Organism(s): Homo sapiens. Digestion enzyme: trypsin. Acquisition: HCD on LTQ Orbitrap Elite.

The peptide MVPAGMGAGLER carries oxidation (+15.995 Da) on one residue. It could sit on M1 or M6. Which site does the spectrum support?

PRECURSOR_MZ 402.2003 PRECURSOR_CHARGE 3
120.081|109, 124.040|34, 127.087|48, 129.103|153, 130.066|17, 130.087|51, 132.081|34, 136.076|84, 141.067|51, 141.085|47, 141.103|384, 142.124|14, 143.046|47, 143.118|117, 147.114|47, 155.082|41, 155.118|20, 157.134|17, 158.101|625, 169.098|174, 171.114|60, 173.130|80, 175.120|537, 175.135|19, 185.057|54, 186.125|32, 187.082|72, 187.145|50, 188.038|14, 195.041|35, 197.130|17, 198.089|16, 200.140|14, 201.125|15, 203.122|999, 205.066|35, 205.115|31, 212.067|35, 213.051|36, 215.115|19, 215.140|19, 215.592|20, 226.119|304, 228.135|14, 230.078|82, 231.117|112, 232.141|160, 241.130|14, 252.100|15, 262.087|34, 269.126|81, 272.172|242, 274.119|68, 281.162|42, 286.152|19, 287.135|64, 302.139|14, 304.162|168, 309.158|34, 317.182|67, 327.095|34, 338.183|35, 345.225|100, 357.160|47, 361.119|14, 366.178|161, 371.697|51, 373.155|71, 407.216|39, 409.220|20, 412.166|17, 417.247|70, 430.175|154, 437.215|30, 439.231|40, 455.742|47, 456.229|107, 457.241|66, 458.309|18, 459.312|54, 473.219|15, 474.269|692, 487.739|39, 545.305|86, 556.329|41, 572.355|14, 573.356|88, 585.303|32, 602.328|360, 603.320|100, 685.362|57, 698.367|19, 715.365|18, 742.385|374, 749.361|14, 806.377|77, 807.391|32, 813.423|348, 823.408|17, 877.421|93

Looking at b2 at 231.117, b5 at 456.229 and y9 at 877.421, the match is with M6, not with M1. Site assignment: M6 (MVPAGM[+15.9949]GAGLER).

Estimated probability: 99%
Matched peaks:
203.122 a2
474.269 y4
175.120 y1
742.385 y8-CH4SO
602.328 y6
813.423 y9-CH4SO
226.119 PAG internal
304.162 y2
366.178 y7-H2O^2+
430.175 PAGM[+15.9949]G internal
231.117 b2
456.229 b5
877.421 y9
545.305 y5
806.377 y8
373.155 PAGM[+15.9949] internal
417.247 y3
457.241 y4-NH3
287.135 y2-NH3
685.362 y7-CH4SO
455.742 y10-CH4SO^2+
487.739 y10^2+
262.087 GM[+15.9949]G internal
585.303 y6-NH3
286.152 y2-H2O
749.361 y7